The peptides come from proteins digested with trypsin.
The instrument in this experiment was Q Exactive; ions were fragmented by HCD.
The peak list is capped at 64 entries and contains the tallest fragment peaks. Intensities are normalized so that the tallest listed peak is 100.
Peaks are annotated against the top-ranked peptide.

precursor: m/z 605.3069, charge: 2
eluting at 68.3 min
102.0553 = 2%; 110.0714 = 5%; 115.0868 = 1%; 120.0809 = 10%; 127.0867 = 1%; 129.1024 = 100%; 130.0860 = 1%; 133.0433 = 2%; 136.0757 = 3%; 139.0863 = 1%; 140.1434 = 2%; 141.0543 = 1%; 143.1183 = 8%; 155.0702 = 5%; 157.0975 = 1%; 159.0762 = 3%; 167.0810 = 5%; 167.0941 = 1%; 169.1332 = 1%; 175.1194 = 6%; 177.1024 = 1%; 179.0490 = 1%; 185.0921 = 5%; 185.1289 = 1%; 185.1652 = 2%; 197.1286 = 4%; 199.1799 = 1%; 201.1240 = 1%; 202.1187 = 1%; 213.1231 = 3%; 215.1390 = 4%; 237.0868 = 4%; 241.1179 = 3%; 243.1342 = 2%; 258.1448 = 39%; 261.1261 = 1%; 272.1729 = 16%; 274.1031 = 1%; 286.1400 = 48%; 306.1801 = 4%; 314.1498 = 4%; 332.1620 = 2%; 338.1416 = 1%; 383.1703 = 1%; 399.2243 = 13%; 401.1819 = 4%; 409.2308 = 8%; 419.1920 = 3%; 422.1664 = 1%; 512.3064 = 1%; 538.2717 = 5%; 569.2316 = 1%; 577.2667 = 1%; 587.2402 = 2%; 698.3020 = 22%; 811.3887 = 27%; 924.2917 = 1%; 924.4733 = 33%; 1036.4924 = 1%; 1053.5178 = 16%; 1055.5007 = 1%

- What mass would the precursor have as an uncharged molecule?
  Neutral mass = 2 × (m/z − 1.00728) = 1208.599 Da.

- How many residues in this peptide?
  Its length is 9 residues.

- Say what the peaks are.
  129.10 a1 | 286.14 b2 | 258.14 a2 | 924.47 y7 | 811.39 y6 | 698.30 y5 | 272.17 y2 | 1053.52 y8 | 399.22 b3 | 409.23 y3 | 175.12 y1 | 538.27 y4 | 110.07 H immonium | 215.14 int(EI-28) | 102.06 E immonium | 243.13 int(EI) | 133.04 C(cam) immonium | 261.13 y4-17(2+) | 512.31 b4 | 1036.49 y8-17 | 157.10 b1

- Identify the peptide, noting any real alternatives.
  [Carbamidomethyl]-VEILC[Carbamidomethyl]EHPR
How sure: 0.85

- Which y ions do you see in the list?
  y1, y2, y3, y4, y5, y6, y7 and y8.

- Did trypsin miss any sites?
  No.